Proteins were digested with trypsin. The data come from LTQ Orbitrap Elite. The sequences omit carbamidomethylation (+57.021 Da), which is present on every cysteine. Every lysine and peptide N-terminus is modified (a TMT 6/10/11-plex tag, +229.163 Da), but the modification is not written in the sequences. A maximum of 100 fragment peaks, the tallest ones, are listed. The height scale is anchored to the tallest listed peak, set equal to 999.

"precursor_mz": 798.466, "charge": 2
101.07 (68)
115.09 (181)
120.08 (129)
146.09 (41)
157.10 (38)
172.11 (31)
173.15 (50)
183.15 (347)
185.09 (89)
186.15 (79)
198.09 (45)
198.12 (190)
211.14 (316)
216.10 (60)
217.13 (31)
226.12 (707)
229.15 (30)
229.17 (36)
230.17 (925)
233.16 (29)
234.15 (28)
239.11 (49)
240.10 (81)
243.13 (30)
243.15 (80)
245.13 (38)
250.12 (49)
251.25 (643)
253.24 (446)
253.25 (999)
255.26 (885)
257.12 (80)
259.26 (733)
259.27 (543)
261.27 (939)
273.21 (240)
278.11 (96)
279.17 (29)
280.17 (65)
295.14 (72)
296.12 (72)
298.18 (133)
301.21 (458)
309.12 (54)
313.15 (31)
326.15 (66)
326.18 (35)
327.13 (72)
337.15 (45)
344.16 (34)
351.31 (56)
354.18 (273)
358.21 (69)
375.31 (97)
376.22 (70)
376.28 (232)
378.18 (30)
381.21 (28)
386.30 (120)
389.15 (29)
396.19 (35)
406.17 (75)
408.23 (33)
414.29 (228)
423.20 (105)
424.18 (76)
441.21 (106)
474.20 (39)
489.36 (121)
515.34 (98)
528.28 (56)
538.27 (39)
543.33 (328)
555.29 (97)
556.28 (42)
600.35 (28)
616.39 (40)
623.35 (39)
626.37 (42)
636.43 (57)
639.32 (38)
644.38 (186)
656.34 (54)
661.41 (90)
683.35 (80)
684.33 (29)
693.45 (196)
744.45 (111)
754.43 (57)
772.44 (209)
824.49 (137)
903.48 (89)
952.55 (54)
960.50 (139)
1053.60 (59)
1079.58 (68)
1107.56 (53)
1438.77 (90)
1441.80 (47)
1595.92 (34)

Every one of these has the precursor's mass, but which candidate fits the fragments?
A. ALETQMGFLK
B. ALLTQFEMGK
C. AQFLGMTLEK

A
Matched b and y ion counts: 14 for A, 3 for B and 2 for C.

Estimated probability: 0.99
Peak assignments:
101.07,immonium Q
120.08,immonium F
230.17,intact tag
273.21,a1
301.21,b1
376.28,y1
386.30,a2
414.29,b2
489.36,y2
515.34,a3
543.33,b3
616.39,a4
626.37,b4-18
636.43,y3
644.38,b4
693.45,y4
744.45,a5
754.43,b5-18
772.44,b5
824.49,y5
903.48,b6
952.55,y6
960.50,b7
1053.60,y7
1595.92,prec